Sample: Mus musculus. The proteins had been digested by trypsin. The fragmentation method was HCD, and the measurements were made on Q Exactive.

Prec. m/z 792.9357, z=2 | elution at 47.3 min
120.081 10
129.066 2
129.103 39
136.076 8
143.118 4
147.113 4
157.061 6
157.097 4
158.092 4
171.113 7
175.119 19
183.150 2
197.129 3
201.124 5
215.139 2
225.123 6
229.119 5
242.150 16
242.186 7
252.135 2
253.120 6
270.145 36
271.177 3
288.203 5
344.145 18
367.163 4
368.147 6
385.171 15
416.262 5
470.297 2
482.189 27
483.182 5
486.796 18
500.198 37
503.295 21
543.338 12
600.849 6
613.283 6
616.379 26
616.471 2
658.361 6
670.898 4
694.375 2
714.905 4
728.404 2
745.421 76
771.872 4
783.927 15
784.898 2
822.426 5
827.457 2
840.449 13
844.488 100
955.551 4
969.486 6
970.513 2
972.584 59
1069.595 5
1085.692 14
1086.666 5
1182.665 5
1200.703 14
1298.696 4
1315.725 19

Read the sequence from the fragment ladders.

The neutral mass calculated from the precursor m/z 792.9357 and charge 2+ is 1583.857 Da.

y ladder, read from the C-terminal end, beginning with water plus a proton (19.018):
y1 175.119: +156.101 = R
y2 288.203: +113.084 = L/I
y3 416.262: +128.059 = Q
y4 503.295: +87.033 = S
y5 616.379: +113.084 = L/I
y6 745.421: +129.042 = E
y7 844.488: +99.067 = V
y8 972.584: +128.096 = K
y10 1200.703: +228.119 = possibly D + L/I, or E + V
y11 1315.725: +115.022 = D
From the last y ion to the intact peptide (MH+): 269.14 = residues not identified by this step

Starting from a proton (1.007), the b series reads from the N-terminus:
b1 157.061: +156.054 = Q with the terminal +27.99
b2 270.145: +113.084 = L/I
b3 385.171: +115.026 = D
b4 500.198: +115.027 = D
b5 613.283: +113.085 = L/I
b7 840.449: +227.166 = possibly K + V
b8 969.486: +129.037 = E

Result: [Formyl]-QLDDLKVELSQLR, 1583.852 Da (calculated). Note that the steps do not separate L from I.

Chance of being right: 85%
Annotation:
- 129.066: a1
- 157.061: b1
- 158.092: y1-NH3
- 175.119: y1
- 201.124: int LS
- 229.119: int LD
- 242.150: a2
- 242.186: int LK
- 252.135: b2-H2O
- 253.120: b2-NH3
- 270.145: b2
- 271.177: y2-NH3
- 288.203: y2
- 344.145: int LDD
- 367.163: b3-H2O
- 368.147: b3-NH3
- 385.171: b3
- 416.262: y3
- 470.297: int LKVE
- 482.189: b4-H2O
- 486.796: y8++
- 500.198: b4
- 503.295: y4
- 543.338: y9++
- 600.849: y10++
- 613.283: b5
- 616.379: y5
- 658.361: y11++
- 714.905: y12++
- 745.421: y6
- 783.927: prec-H2O++
- 827.457: y7-NH3
- 840.449: b7
- 844.488: y7
- 955.551: y8-NH3
- 969.486: b8
- 972.584: y8
- 1200.703: y10
- 1298.696: y11-NH3
- 1315.725: y11